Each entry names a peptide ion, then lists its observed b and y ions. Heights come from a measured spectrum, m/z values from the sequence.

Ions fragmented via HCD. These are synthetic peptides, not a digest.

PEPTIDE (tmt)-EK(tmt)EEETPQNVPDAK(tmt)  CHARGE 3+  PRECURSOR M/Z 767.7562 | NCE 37
330.200 ... 110 (y4++)
358.739 ... 10 (b2++)
359.213 ... 30 (b1)
376.276 ... 90 (y1)
423.260 ... 40 (b3++)
447.313 ... 400 (y2)
487.782 ... 90 (b4++)
549.311 ... 20 (y8++)
552.303 ... 220 (b5++)
562.340 ... 120 (y3)
602.827 ... 280 (b6++)
651.353 ... 40 (b7++)
659.393 ... 999 (y4)
715.382 ... 350 (b8++)
772.404 ... 500 (b9++)
821.938 ... 110 (b10++)
845.513 ... 30 (b3)
872.504 ... 70 (y6)
974.556 ... 40 (b4)
1000.562 ... 10 (y7)
1097.615 ... 50 (y8)
1103.599 ... 120 (b5)
1204.646 ... 140 (b6)
1429.757 ... 20 (b8)
1543.800 ... 30 (b9)

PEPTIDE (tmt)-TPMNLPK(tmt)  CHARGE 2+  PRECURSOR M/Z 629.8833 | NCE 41
331.218 ... 470 (b1)
376.276 ... 140 (y1)
473.328 ... 999 (y2)
559.311 ... 50 (b3)
586.413 ... 70 (y3)
673.354 ... 180 (b4)
700.456 ... 60 (y4)
786.438 ... 60 (b5)
831.496 ... 30 (y5)
928.549 ... 120 (y6)

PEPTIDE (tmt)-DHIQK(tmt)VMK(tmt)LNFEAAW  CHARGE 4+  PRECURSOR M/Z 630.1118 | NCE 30
205.097 ... 361 (y1)
276.134 ... 144 (y2)
345.197 ... 24 (b1)
347.171 ... 12 (y3)
360.890 ... 12 (b5+++)
393.913 ... 36 (b6+++)
482.256 ... 24 (b2)
540.832 ... 12 (b5++)
556.679 ... 48 (b8+++)
590.366 ... 24 (b6++)
594.374 ... 36 (b9+++)
632.388 ... 144 (b10+++)
681.411 ... 96 (b11+++)
724.425 ... 590 (b12+++)
725.083 ... 337 (y14+++)
748.104 ... 987 (b13+++)
771.783 ... 999 (b14+++)

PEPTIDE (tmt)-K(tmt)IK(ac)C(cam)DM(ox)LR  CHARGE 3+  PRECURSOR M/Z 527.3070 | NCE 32
175.119 ... 240 (y1)
288.203 ... 40 (y2)
294.218 ... 130 (b1++)
350.760 ... 80 (b2++)
435.238 ... 140 (y3)
435.812 ... 140 (b3++)
515.828 ... 40 (b4++)
573.341 ... 999 (b5++)
646.859 ... 200 (b6++)
703.401 ... 100 (b7++)
710.296 ... 30 (y5)
880.402 ... 30 (y6)
993.486 ... 30 (y7)

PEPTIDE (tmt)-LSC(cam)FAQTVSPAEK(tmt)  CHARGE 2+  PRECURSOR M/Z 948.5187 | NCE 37
343.254 ... 490 (b1)
376.276 ... 669 (y1)
430.286 ... 310 (b2)
505.318 ... 280 (y2)
576.355 ... 80 (y3)
590.317 ... 440 (b3)
673.408 ... 999 (y4)
737.385 ... 410 (b4)
760.440 ... 659 (y5)
808.422 ... 390 (b5)
859.509 ... 180 (y6)
936.481 ... 420 (b6)
960.556 ... 180 (y7)
1037.529 ... 320 (b7)
1088.615 ... 80 (y8)
1136.597 ... 150 (b8)
1159.652 ... 80 (y9)
1223.629 ... 170 (b9)
1306.720 ... 30 (y10)
1391.719 ... 20 (b11)
1466.751 ... 20 (y11)
1520.762 ... 30 (b12)
1553.783 ... 40 (y12)

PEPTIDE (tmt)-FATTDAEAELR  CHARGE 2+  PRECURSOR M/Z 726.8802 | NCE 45
175.119 ... 949 (y1)
288.203 ... 999 (y2)
377.239 ... 490 (b1)
417.246 ... 50 (y3)
448.276 ... 290 (b2)
488.283 ... 320 (y4)
549.323 ... 170 (b3)
617.325 ... 30 (y5)
650.371 ... 80 (b4)
688.362 ... 490 (y6)
765.398 ... 559 (b5)
803.389 ... 40 (y7)
836.435 ... 180 (b6)
904.437 ... 20 (y8)
965.478 ... 160 (b7)
1005.485 ... 30 (y9)
1036.515 ... 50 (b8)
1076.522 ... 50 (y10)
1165.557 ... 20 (b9)

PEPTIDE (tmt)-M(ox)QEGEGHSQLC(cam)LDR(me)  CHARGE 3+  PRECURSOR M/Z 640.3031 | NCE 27
189.135 ... 230 (y1)
304.162 ... 50 (y2)
507.729 ... 290 (b7++)
521.759 ... 130 (y8++)
550.269 ... 230 (y9++)
551.245 ... 210 (b8++)
577.276 ... 150 (y4)
615.275 ... 140 (b9++)
634.307 ... 999 (b3)
643.301 ... 120 (y11++)
671.817 ... 120 (b10++)
690.360 ... 130 (y5)
818.419 ... 90 (y6)
820.371 ... 140 (b5)
865.887 ... 170 (b13++)
877.392 ... 100 (b6)
905.451 ... 340 (y7)

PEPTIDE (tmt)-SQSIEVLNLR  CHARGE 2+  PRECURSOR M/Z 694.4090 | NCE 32
175.119 ... 779 (y1)
288.203 ... 130 (y2)
317.202 ... 270 (b1)
402.246 ... 90 (y3)
445.261 ... 230 (b2)
515.330 ... 110 (y4)
532.293 ... 230 (b3)
614.398 ... 390 (y5)
645.377 ... 260 (b4)
743.441 ... 180 (y6)
774.419 ... 999 (b5)
856.525 ... 160 (y7)
873.488 ... 719 (b6)
943.557 ... 310 (y8)
986.572 ... 350 (b7)
1071.616 ... 290 (y9)
1100.615 ... 360 (b8)
1213.699 ... 220 (b9)

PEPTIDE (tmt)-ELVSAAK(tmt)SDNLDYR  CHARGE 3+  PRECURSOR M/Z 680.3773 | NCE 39
175.119 ... 140 (y1)
338.182 ... 999 (y2)
359.213 ... 160 (b1)
453.209 ... 10 (y3)
472.297 ... 110 (b2)
571.365 ... 70 (b3)
579.368 ... 40 (b7++)
622.884 ... 10 (b8++)
658.397 ... 40 (b4)
729.434 ... 30 (b5)
734.883 ... 20 (y11++)
737.419 ... 50 (b10++)
784.418 ... 20 (y12++)
793.961 ... 10 (b11++)
800.472 ... 20 (b6)
840.960 ... 20 (y13++)
851.475 ... 180 (b12++)
882.395 ... 10 (y7)
933.006 ... 20 (b13++)

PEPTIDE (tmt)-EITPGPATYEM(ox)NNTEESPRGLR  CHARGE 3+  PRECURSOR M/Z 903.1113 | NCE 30
175.119 ... 360 (y1)
288.203 ... 30 (y2)
299.693 ... 170 (y5++)
343.209 ... 689 (y6++)
345.224 ... 190 (y3)
359.213 ... 529 (b1)
407.730 ... 350 (y7++)
472.297 ... 440 (b2)
522.775 ... 50 (y9++)
573.345 ... 999 (b3)
579.797 ... 60 (y10++)
598.378 ... 40 (y5)
636.818 ... 80 (y11++)
685.410 ... 80 (y6)
710.336 ... 190 (y12++)
727.419 ... 290 (b5)
814.453 ... 50 (y7)
895.509 ... 160 (b7)
990.958 ... 30 (y17++)
996.556 ... 190 (b8)
1019.468 ... 60 (y18++)
1067.995 ... 390 (y19++)
1118.519 ... 170 (y20++)
1158.586 ... 30 (y10)
1159.620 ... 100 (b9)
1175.061 ... 170 (y21++)
1182.055 ... 40 (b19++)
1267.108 ... 130 (b21++)
1288.662 ... 190 (b10)
1435.698 ... 30 (b11)

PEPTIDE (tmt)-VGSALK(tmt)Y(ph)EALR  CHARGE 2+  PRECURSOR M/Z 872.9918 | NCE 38
175.119 ... 999 (y1)
288.203 ... 170 (y2)
329.239 ... 659 (b1)
359.240 ... 490 (y3)
386.260 ... 250 (b2)
473.292 ... 250 (b3)
488.283 ... 90 (y4)
544.329 ... 270 (b4)
657.413 ... 190 (b5)
693.875 ... 220 (b8++)
708.876 ... 240 (y10++)
729.394 ... 340 (b9++)
731.312 ... 120 (y5)
785.936 ... 290 (b10++)
1014.671 ... 110 (b6)
1088.570 ... 120 (y6)
1201.654 ... 160 (y7)
1359.724 ... 190 (y9)
1386.743 ... 110 (b8)
1416.745 ... 440 (y10)
1457.781 ... 100 (b9)
1570.865 ... 230 (b10)

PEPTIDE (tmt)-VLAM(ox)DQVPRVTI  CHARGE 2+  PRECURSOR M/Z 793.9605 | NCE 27
329.239 ... 333 (b1)
585.372 ... 333 (y5)
775.422 ... 666 (b5)
812.499 ... 999 (y7)